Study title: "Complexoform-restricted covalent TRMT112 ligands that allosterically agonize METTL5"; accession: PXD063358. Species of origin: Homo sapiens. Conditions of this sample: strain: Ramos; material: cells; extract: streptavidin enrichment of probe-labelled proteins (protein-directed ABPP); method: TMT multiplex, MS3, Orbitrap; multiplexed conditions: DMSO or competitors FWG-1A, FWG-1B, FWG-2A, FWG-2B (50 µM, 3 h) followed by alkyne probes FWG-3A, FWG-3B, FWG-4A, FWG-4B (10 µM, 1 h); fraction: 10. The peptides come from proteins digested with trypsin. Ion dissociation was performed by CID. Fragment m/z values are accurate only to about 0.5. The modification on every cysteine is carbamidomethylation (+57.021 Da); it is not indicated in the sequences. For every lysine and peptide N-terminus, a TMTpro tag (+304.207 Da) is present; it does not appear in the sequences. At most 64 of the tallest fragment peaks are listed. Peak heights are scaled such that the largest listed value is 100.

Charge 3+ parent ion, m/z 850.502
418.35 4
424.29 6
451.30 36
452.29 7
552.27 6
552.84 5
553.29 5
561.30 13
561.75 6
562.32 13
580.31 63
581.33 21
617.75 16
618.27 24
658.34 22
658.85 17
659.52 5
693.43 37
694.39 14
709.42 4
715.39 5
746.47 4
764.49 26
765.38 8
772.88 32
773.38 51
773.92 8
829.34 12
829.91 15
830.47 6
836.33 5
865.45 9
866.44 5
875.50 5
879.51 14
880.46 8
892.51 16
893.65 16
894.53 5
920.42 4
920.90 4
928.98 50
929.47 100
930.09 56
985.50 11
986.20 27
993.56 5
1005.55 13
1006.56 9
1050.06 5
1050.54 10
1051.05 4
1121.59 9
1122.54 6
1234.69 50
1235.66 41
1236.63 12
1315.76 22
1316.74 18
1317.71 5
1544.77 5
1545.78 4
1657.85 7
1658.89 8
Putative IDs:
1) LYQGINQLPNVIQALEK [almost certain]
Modified residues: only the fixed ones | Calculated monoisotopic mass: 2548.4874 Da | Bonds covered: 13 of 16 | Organism: Homo sapiens | Observed mass: 2548.484 Da | Order taken from the database: Y2-Q3, G4-I5, P9-N10
Fragment assignments:
418.35 4 b1
424.29 6 ?
451.30 36 y1
452.29 7 y1 isotope
552.27 6 ?
552.84 5 y7++
553.29 5 ?
561.30 13 b7++
561.75 6 ?
562.32 13 ?
580.31 63 y2
581.33 21 ?
617.75 16 ?
618.27 24 b8++
658.34 22 y9++
658.85 17 ?
659.52 5 ?
693.43 37 y3
694.39 14 y3 isotope
709.42 4 b3
715.39 5 ?
746.47 4 y4-H2O
764.49 26 y4
765.38 8 y4 isotope
772.88 32 ?
773.38 51 b11++
773.92 8 ?
829.34 12 ?
829.91 15 b12++
830.47 6 ?
836.33 5 ?
865.45 9 ?
866.44 5 ?
875.50 5 y5-NH3
879.51 14 b5
880.46 8 b5 isotope
892.51 16 y5
893.65 16 ?
894.53 5 ?
920.42 4 ?
920.90 4 ?
928.98 50 ?
929.47 100 b14++
930.09 56 ?
985.50 11 b15++ or y15++
986.20 27 ?
993.56 5 b6
1005.55 13 y6
1006.56 9 y6 isotope
1050.06 5 ?
1050.54 10 b16++
1051.05 4 ?
1121.59 9 b7
1122.54 6 b7 isotope
1234.69 50 b8
1235.66 41 b8 isotope
1236.63 12 ?
1315.76 22 y9
1316.74 18 y9 isotope
1317.71 5 ?
1544.77 5 b11
1545.78 4 b11 isotope
1657.85 7 b12
1658.89 8 b12 isotope